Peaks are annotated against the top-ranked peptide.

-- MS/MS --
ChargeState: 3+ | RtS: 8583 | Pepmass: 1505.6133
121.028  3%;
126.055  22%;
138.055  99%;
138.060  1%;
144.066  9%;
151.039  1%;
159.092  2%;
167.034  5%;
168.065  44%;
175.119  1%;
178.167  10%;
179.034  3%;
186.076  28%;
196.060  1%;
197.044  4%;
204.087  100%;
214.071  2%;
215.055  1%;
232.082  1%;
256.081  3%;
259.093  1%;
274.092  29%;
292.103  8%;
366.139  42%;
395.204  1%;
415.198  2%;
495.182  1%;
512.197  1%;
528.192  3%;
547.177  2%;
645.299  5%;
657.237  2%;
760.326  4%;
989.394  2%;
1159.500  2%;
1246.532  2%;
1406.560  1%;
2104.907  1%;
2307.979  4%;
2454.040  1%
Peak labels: y1 at 175.119; y3 at 395.204; y5 at 645.299; y6 at 760.326; y8 at 989.394; y10 at 1159.500; y11 at 1246.532; y12 at 1406.560; b3 at 415.198; HexNAc fragment oxonium at 138.055; HexNAc fragment oxonium at 144.066; HexNAc-2H2O oxonium at 168.065; HexNAc-H2O oxonium at 186.076; HexNAc oxonium at 204.087; NeuAc-H2O oxonium at 274.092; NeuAc oxonium at 292.103; HexHexNAc oxonium at 366.139; HexHexNAcFuc oxonium at 512.197; Hex2HexNAc oxonium at 528.192; HexHexNAcNeuAc oxonium at 657.237; Y0 at 2104.907; Y1 at 2307.979; Y1+Fuc at 2454.040; Imm-W at 159.092
Sequences that fit:
- LDWLGNC(cam)SGLNDDSYGYR carrying about 2409 Da of N-glycan of unsettled composition, taking the precursor as the M+1 isotope peak 90%

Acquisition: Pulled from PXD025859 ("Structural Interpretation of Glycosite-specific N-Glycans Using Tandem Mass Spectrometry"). Conditions of this sample: organism: Mus musculus; material: brain; treatment: untreated; extract: C18 desalting, MAX then HILIC glycopeptide enrichment. Digestion was done with trypsin. The instrument was Orbitrap Fusion Lumos, and the fragmentation method was HCD.